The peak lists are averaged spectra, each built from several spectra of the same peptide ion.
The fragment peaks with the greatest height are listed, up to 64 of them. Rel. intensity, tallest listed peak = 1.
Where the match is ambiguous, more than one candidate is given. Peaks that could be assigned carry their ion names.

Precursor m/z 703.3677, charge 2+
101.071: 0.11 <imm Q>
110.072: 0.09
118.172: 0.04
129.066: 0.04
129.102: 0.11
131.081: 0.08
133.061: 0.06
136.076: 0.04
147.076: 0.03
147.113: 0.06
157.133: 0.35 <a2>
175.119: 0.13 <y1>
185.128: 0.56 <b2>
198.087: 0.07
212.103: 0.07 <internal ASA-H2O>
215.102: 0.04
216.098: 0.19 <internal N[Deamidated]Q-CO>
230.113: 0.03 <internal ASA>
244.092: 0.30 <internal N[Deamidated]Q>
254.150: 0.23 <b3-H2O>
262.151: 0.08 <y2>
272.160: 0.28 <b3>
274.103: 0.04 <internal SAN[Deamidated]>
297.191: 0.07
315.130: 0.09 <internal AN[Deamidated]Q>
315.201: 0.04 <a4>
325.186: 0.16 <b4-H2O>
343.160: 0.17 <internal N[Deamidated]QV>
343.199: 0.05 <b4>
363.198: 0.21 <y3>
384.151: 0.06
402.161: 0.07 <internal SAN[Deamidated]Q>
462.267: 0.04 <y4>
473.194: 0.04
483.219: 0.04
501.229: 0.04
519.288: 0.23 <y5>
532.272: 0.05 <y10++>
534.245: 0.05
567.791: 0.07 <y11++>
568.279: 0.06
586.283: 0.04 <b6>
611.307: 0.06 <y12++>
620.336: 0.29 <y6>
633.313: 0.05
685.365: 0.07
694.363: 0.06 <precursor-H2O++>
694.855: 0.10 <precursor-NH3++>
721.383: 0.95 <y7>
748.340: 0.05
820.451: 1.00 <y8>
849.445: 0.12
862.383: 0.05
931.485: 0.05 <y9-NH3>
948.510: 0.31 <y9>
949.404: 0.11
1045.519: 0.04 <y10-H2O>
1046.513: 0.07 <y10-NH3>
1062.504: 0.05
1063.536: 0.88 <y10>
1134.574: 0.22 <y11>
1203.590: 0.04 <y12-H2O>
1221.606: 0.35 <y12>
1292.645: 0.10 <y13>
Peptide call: IASAN[Deamidated]QVTTGVTSR (99%)
Theoretical neutral mass: 1404.7209 Da; Explained intensity: 84%; Taxon: Escherichia coli

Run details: The sample was taken from Escherichia coli. Frag. method: HCD.